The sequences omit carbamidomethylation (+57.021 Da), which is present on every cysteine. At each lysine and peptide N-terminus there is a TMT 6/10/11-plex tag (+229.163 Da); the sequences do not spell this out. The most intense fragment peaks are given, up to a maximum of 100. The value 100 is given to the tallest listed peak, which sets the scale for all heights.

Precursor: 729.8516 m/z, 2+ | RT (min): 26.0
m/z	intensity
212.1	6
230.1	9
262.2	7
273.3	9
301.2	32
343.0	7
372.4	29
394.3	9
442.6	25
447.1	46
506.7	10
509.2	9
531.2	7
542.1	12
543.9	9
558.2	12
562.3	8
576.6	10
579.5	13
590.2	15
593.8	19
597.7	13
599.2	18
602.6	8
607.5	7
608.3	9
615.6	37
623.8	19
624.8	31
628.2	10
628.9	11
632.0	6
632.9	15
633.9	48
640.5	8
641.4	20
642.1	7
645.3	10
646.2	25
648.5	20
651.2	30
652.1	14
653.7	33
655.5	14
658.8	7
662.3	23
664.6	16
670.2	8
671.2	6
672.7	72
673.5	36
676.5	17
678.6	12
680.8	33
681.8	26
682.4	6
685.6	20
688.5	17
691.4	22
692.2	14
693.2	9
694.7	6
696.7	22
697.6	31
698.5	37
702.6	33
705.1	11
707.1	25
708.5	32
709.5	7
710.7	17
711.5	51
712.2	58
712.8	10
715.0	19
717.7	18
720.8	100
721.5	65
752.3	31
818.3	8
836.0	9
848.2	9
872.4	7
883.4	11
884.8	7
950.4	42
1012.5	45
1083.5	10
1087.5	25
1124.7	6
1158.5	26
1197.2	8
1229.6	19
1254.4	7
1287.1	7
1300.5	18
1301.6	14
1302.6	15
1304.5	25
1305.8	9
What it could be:
* AAHNEMEANSR (very high)
Chemical formula: C55[13C]4H96N19[15N]O21S; Theoretical neutral mass: 1457.6884 Da; Error: +0.2 ppm; Intensity explained: 24%; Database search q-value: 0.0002; Protein: VWFA domain-containing protein (PAPYR_3525, A0ABQ8USZ3); Residues: 866-876; Order not fixed by the main ion series: N4-E5, S10-R11
Peak identities:
720.8: precursor-H2O++
447.1: y4
1012.5: b7
950.4: y8
301.2: b1
752.3: b5
372.4: b2
1158.5: y10
1087.5: y9
707.1: y6
558.2: y5-H2O
883.4: b6
1083.5: b8
273.3: a1
509.2: b3
818.3: y7-H2O
262.2: y2

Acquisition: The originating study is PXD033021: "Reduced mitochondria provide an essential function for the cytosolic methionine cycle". The material is from Paratrimastix pyriformis. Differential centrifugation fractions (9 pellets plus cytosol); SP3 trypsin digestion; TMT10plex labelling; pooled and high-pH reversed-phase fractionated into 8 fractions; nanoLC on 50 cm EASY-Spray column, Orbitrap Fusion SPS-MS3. The digest was prepared with trypsin. How were the spectra acquired? On Orbitrap Fusion, using CID. Low-resolution MS/MS; allow 0.5 m/z on fragment masses.